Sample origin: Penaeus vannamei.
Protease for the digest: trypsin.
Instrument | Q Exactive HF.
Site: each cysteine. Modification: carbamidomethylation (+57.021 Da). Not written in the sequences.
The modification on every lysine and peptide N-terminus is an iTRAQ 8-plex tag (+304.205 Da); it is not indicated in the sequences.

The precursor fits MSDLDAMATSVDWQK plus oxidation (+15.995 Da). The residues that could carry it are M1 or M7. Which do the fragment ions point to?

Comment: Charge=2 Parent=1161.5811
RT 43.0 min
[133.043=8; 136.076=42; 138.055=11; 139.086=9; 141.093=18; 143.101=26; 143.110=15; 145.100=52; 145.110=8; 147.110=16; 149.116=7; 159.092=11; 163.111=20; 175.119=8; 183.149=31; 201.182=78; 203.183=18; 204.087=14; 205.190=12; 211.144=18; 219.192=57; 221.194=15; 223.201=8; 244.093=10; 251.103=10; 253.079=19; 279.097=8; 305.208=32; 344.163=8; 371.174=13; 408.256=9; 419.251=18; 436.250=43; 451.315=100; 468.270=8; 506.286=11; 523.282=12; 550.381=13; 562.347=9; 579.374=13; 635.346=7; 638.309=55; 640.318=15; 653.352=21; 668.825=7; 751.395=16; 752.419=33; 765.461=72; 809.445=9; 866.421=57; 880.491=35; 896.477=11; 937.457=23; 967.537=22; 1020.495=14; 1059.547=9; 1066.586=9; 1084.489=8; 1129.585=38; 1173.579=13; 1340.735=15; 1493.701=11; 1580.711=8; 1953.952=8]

b1 at 436.250, b3 at 638.309 and b5 at 866.421 will fit M7 but will not fit M1. Site: M7. Peptide: MSDLDAM(ox)ATSVDWQK.

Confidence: 99%
Explained peaks:
159.092	imm(W)
408.256	a1
436.250	b1
451.315	y1
523.282	b2
562.347	y2-NH3
579.374	y2
638.309	b3
751.395	b4
765.461	y3
866.421	b5
880.491	y4
937.457	b6
1020.495	b7-CH4SO
1066.586	y6
1084.489	b7
1129.585	parent-CH4SO++
1493.701	b12-CH4SO